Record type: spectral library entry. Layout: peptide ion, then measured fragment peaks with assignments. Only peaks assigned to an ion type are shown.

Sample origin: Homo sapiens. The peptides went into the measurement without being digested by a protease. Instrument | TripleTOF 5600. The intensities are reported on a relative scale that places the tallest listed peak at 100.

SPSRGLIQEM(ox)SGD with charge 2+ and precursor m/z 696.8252
134.047  7 (y1)
191.066  10 (y2)
260.089  9 (y3-H2O)
278.101  14 (y3)
405.145  6 (internal QEM(ox))
407.127  6 (y4-H2O)
425.133  14 (y4)
428.222  12 (b4)
485.256  8 (b5)
518.228  5 (internal IQEM(ox))
536.162  4 (y5-H2O)
554.176  5 (y5)
570.338  24 (a6)
581.298  5 (b6-NH3)
598.326  50 (b6)
624.382  4 (internal PSRGLI)
664.220  10 (y6-H2O)
664.828  6 (prec-CH4SO++)
682.234  7 (y6)
683.419  45 (a7)
711.412  100 (b7)
811.482  19 (a8)
821.475  5 (b8-H2O)
839.478  49 (b8)
940.526  13 (a9)
951.497  5 (b9-NH3)
968.507  26 (b9)
1115.545  31 (b10)
1208.568  4 (y11)
1241.592  6 (b12-H2O)
Confidence: almost certain

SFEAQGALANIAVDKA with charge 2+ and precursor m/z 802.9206
207.113  100 (a2)
235.109  24 (b2)
329.144  10 (internal EAQ)
333.172  10 (y3)
364.154  36 (b3)
370.206  14 (internal QGAL)
432.245  20 (y4)
435.184  17 (b4)
503.280  20 (y5)
602.263  16 (b6-H2O)
691.310  11 (b7)
713.379  7 (y7-NH3)
730.406  11 (y7)
758.395  8 (b15++)
914.525  11 (y9)
985.562  11 (y10)
1024.566  8 (y11-H2O)
1042.585  34 (y11)
1085.534  10 (b11-NH3)
1152.643  11 (y12-H2O)
1170.643  9 (y12)
1241.696  18 (y13)
1272.675  9 (b13)
1604.830  16 (prec)
Confidence: almost certain

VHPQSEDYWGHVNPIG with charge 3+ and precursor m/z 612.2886
110.071  6 (Imm-H)
136.076  8 (Imm-Y)
209.138  9 (a2)
237.133  43 (b2)
286.176  4 (y3)
313.152  2 (internal PQS)
462.253  2 (b4)
557.221  4 (internal PQSED)
720.278  3 (internal PQSEDY)
793.354  9 (b7)
956.407  2 (b8)
1142.499  2 (b9)
1171.519  2 (a10)
1199.509  3 (b10)
1336.559  3 (b11)
1435.625  3 (b12)
1521.692  7 (a13)
1549.688  100 (b13)
Confidence: almost certain